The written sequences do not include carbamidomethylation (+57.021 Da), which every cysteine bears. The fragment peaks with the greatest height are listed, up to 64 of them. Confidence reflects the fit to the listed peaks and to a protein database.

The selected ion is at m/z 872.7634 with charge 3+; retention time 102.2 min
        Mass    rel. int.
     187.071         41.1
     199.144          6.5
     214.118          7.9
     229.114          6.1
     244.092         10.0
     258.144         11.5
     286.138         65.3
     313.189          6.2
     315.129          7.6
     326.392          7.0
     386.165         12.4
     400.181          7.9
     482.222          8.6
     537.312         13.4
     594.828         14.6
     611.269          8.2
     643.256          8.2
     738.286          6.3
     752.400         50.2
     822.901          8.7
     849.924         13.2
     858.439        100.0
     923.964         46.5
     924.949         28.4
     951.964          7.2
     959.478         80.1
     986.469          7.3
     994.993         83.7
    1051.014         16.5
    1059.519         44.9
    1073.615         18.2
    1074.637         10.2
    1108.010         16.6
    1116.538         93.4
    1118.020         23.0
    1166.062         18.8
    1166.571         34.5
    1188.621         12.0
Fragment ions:
b2	187.071
int(VV)	199.144
int(VN)	214.118
int(NE)	244.092
a3	258.144
b3	286.138
int(NEA)	315.129
int(NEAA)	386.165
b5-NH3	482.222
y8++	537.312
y9++	594.828
b6-NH3	611.269
int(PDLSDD)	643.256
y12++	752.400
y14-NH3++	849.924
y14++	858.439
y15++	923.964
y16++	959.478
y17-NH3++	986.469
y17++	994.993
y18-NH3++	1051.014
y18++	1059.519
y8	1073.615
y19-NH3++	1108.010
y19++	1116.538
y20++	1166.062
y20++ isotope	1166.571
Match: GEVVNEAAMPDLSDDQLKELMRR
Confidence: 0.99
Modified residues: none; Elemental formula: C108H182N32O39S2; Calculated monoisotopic mass: 2615.2683 Da; Precursor error: +0.0 ppm; Intensity explained: 87%; From protein: Pyruvate dehydrogenase E1 component subunit alpha (BATR1942_05060, A0ABN3Z841); Location: 33-55; Precursor neutral mass: 2615.268 Da

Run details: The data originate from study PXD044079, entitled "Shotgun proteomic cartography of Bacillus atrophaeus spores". Sample species: Bacillus atrophaeus ATCC 9372. Experimental condition: strain: ATCC 9372; material: spores; extract: SDS-PAGE single band, trypsin digest. Digested with trypsin. Spectra from Q Exactive HF.